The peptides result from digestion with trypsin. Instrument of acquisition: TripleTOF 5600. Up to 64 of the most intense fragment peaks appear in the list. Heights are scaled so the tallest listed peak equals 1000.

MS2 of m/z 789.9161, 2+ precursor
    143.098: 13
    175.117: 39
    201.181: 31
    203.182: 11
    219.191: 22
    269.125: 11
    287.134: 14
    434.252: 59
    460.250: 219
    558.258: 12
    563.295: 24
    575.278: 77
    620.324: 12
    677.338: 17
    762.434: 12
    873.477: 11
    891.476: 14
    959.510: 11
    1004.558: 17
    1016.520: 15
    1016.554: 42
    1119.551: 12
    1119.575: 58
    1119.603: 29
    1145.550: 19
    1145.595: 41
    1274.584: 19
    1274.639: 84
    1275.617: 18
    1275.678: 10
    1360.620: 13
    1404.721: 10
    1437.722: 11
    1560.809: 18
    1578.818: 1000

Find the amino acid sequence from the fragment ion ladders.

The neutral mass of the precursor (m/z 789.9161, 2+) is 1577.818 Da.

Series: y; read from: C-terminus; start: water plus a proton (19.018):
y1 175.117: +156.099 = R
y? 460.250: +285.133 = maybe E + R, or V + W; order not shown
y? 575.278: +115.028 = perhaps D
y? 959.510: +384.232 = a stretch that the mass alone does not identify
y? 1016.520: +57.010 = G
From the end of the y ladder to the whole peptide (MH+): 562.30 = perhaps E + E, after taking off the terminal +304.21

b ladder from the N-terminus, baseline proton = 1.007:
b1 434.252: +433.245 = E with the terminal +304.21
b2 563.295: +129.043 = E
b3 620.324: +57.029 = G
b4 677.338: +57.014 = G
b6 891.476: +214.138 = maybe L/I + T; order not shown
b7 1004.558: +113.082 = L/I
b8 1119.575: +115.017 = perhaps D
b? 1275.678: +156.103 = maybe R, or G + V; order not shown
b? 1404.721: +129.043 = E
The gap from the last b ion to the whole peptide (MH+, less water) is 156.09, which corresponds to R

Sequence with mass gaps: [+304.2054]-EEGG[gap 214.138]L[gap 115.017][gap 156.103]ER. L is written for L/I.

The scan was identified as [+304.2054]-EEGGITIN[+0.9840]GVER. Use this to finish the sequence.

214.138 = IT (calculated 214.132)
115.017 = N[+0.9840] (calculated 115.027)
156.103 = GV (calculated 156.090)
Calculated mass 1577.820 Da; observed 1577.818 Da.

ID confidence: 99%
Peak identities: 175.117 y1 | 287.134 y2-NH3 | 434.252 b1 | 460.250 y4 | 558.258 y5-NH3 | 563.295 b2 | 575.278 y5 | 620.324 b3 | 677.338 b4 | 873.477 b6-H2O | 891.476 b6 | 959.510 y9 | 1004.558 b7 | 1016.520 y10 | 1119.575 b8 | 1145.595 y11 | 1275.678 b10 | 1404.721 b11 | 1578.818 precursor